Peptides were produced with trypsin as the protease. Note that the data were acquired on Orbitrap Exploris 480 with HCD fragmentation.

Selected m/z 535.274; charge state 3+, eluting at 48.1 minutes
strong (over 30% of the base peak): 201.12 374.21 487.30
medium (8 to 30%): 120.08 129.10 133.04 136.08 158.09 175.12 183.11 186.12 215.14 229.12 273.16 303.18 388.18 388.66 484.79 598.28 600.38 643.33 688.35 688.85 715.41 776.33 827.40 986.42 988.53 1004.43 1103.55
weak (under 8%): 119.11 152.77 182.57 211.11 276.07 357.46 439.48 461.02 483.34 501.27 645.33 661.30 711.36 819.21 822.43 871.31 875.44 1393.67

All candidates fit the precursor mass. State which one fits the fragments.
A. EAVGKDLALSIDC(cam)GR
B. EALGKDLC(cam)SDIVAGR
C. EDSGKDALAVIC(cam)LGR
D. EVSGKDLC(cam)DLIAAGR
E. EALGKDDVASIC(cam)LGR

Pick D, EVSGKDLC(cam)DLIAAGR. Matched b and y ions stand at 1 for A, 2 for B, 1 for C, 13 for D and 1 for E.

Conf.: firm, 99%
Peak labels:
  374.21 y4
  201.12 a2
  487.30 y5
  986.42 b9-H2O
  303.18 y3
  175.12 y1
  715.41 y7
  1103.55 y10
  600.38 y6
  229.12 b2
  688.85 y13²⁺ M+1
  388.18 internal SGKD
  133.04 immonium C(cam)
  688.35 y13²⁺
  598.28 b6-H2O
  158.09 y1-NH3
  273.16 internal SGK
  186.12 internal GK
  1004.43 b9
  988.53 y9
  501.27 b5
  711.36 b7-H2O
  875.44 y8
  276.07 internal C(cam)D
  211.11 b2-H2O